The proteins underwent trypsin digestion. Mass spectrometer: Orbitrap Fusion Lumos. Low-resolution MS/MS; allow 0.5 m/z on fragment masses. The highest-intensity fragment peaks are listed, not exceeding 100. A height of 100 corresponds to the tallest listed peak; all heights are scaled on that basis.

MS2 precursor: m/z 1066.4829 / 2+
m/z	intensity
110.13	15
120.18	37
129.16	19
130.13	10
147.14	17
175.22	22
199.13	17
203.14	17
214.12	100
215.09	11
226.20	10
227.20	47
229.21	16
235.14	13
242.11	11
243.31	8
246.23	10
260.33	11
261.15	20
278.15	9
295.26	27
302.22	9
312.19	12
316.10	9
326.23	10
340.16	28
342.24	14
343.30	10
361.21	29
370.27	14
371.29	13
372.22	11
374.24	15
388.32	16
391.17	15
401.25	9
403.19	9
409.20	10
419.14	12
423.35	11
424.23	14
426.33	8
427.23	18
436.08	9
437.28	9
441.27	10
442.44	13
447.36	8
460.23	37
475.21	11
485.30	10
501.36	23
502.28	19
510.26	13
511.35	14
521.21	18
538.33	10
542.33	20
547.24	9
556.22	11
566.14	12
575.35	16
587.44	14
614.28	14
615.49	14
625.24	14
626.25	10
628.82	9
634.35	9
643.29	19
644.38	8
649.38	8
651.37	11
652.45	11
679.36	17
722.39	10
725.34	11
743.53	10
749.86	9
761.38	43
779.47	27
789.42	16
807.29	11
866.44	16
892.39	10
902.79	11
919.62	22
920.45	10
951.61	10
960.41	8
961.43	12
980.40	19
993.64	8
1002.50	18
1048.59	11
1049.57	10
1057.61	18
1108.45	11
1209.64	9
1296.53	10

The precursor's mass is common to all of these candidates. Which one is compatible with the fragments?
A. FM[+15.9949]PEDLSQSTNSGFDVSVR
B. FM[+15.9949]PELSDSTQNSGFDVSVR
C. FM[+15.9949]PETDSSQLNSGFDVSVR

Option: B; peptide: FM[+15.9949]PELSDSTQNSGFDVSVR.

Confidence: 99%
Assignments: {"175.22": "y1", "361.21": "y3", "460.23": "y4", "575.35": "y5", "722.39": "y6", "779.47": "y7", "866.44": "y8", "980.40": "y9", "1108.45": "y10", "1209.64": "y11", "1296.53": "y12", "919.62": "y17²⁺", "295.26": "b2", "521.21": "b4", "634.35": "b5", "761.38": "y7-H2O", "374.24": "b3-H2O", "1057.61": "parent-H2O²⁺"}